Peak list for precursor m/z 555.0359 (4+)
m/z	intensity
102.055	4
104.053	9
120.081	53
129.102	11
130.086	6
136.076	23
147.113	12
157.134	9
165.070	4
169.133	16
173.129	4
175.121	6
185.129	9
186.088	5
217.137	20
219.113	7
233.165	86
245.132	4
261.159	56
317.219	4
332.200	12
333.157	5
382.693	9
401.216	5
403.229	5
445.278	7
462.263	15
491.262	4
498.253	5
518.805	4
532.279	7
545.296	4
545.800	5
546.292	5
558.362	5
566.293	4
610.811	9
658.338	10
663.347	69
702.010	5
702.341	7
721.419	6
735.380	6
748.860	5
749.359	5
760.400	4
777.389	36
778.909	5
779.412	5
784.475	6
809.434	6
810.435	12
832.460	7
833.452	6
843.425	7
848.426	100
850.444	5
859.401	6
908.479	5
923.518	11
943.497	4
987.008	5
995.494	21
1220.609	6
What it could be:
#1 IMSSLEAKHPGESEYLQAVK (0.99)
Mods: none | Chemical formula: C97H157N25O32S | Calculated monoisotopic mass: 2216.1147 Da | Mass error: -0.1 ppm | Intensity explained: 25% | Backbone bonds with an ion: 11 of 19
What each peak is: 136.076 = immonium Y; 217.137 = a2; 147.113 = y1; 129.102 = y1-18; 658.338 = y18^3; 610.811 = y11^2; 104.053 = immonium M; 532.279 = b5; 702.341 = y19^3 isotope; 843.425 = y15^2; 445.278 = y4; 832.460 = y7-18; 721.419 = y6; 1220.609 = y11; 130.086 = y1-17; 833.452 = y7-17; 558.362 = y5; 702.010 = y19^3; 987.008 = y18^2; 749.359 = b14^2 isotope; 779.412 = y14^2 isotope; 748.860 = b14^2; 778.909 = y14^2; 317.219 = y3; 943.497 = y17^2; 245.132 = b2; 102.055 = immonium E
Further peaks fit a co-eluting peptide: LFANPYNAAK (2+), giving 261.159 = b2; 403.229 = y4; 566.293 = y5; 663.347 = y6; 777.389 = y7; 848.426 = y8; 995.494 = y9

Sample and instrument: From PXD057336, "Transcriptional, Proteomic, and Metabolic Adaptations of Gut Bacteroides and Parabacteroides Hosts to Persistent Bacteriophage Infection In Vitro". Proteins were cut into peptides with trypsin. Run on Orbitrap Exploris 480, fragmented with HCD.